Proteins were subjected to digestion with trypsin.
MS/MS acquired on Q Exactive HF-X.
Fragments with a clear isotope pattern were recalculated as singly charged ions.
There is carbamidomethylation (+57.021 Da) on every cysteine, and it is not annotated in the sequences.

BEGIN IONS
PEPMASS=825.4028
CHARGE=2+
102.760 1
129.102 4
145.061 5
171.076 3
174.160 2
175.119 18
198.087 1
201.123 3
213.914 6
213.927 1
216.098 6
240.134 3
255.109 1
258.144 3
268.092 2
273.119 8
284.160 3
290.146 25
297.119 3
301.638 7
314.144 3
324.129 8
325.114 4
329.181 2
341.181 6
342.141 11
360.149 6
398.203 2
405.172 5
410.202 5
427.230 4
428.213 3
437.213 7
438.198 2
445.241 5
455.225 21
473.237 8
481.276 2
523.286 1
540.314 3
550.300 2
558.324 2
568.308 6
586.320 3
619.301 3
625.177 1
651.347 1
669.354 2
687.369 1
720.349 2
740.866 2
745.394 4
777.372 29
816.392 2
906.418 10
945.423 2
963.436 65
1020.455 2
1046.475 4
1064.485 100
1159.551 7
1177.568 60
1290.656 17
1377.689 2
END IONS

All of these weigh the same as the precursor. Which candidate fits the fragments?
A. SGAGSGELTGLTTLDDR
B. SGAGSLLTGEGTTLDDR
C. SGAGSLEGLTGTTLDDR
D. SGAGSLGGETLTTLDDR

Best fit: B
Series b and y, matched ions: 11 for A, 19 for B, 14 for C and 13 for D.

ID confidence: very strong, 99%
Explained peaks: 145.061 [b2] | 175.119 [y1] | 198.087 [b3-H2O] | 201.123 [int SL] | 216.098 [b3] | 240.134 [int GSL-H2O] | 255.109 [b4-H2O] | 258.144 [int GSL] | 273.119 [b4] | 290.146 [y2] | 329.181 [int AGSL] | 342.141 [b5-H2O] | 360.149 [b5] | 405.172 [y3] | 445.241 [a6] | 455.225 [b6-H2O] | 473.237 [b6] | 558.324 [a7] | 568.308 [b7-H2O] | 586.320 [b7] | 619.301 [y5] | 669.354 [b8-H2O] | 687.369 [b8] | 720.349 [y6] | 777.372 [y7] | 816.392 [prec-H2O²⁺] | 906.418 [y8] | 945.423 [y9-H2O] | 963.436 [y9] | 1046.475 [y10-H2O] | 1064.485 [y10] | 1159.551 [y11-H2O] | 1177.568 [y11] | 1290.656 [y12] | 1377.689 [y13]